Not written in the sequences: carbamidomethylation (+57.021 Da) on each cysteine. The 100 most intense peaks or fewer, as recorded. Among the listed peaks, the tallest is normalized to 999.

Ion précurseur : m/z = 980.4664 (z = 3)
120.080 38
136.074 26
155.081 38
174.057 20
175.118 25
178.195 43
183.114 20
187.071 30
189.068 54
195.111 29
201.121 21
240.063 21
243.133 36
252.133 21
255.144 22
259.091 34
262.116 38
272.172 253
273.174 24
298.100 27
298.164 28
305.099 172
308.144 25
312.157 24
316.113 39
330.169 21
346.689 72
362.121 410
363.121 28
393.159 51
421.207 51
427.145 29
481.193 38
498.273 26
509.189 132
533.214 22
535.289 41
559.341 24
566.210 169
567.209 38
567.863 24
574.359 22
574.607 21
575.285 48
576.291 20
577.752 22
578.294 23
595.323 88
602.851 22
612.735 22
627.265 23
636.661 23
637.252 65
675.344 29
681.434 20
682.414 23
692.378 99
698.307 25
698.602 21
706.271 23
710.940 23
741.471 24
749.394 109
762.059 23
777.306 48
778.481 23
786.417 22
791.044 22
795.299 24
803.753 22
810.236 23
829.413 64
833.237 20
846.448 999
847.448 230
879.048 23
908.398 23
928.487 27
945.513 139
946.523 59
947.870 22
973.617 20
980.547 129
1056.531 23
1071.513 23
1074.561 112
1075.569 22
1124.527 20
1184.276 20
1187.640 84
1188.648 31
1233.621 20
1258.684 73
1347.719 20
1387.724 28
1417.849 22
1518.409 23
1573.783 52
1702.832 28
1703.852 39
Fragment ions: y1 = 175.118, y2 = 272.172, y4 = 498.273, y5 = 595.323, y5++ = 298.164, y6 = 692.378, y6++ = 346.689, y7 = 749.394, y8 = 846.448, y9 = 945.513, y10 = 1074.561, y11 = 1187.640, y12 = 1258.684, y13 = 1387.724, y15 = 1573.783, y16 = 1702.832, b1 = 174.057, b2 = 305.099, b3 = 362.121, b4 = 509.189, b5 = 566.210, b6 = 637.252, b9 = 908.398, y2-NH3 = 255.144, y5-NH3 = 578.294, y6-NH3 = 675.344, y8-NH3 = 829.413, y9-NH3 = 928.487, y10-H2O = 1056.531, b7-H2O = 706.271, b8-H2O = 777.306, a4 = 481.193, int PG = 155.081, int EG = 187.071, int MG = 189.068, int PP = 195.111, int LE = 243.133, int PGP = 252.133, int EE = 259.091, int GFG = 262.116, int LES-H2O = 312.157, int EGE = 316.113, int LES = 330.169, int MGFG = 393.159, int PPPE = 421.207, int PGPPPE = 575.285, imm F = 120.080, y2 13C = 273.174, b3 13C = 363.121, b5 13C = 567.209, int PGPPPE 13C = 576.291, y8 13C = 847.448, y9 13C = 946.523, y10 13C = 1075.569, y11 13C = 1188.648
What it could be:
#1 [+42.0106]-MMGFGASALESIEGEEALEVPGPPPEPR [0.99]
Error: +1.5 ppm
Intensity explained: 79%
Precursor neutral mass: 2938.377 Da

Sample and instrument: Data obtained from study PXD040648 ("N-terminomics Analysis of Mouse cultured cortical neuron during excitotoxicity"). The sample originates from Mus musculus. Sample conditions: strain: C57BL/6; material: primary cortical neurons (embryonic, 7 days in vitro); medium: neurobasal medium with B27; extract: N-terminal peptide enrichment (TAILS); fraction: fraction 2. Digestion: trypsin. MS/MS on LTQ Orbitrap, fragmentation by HCD.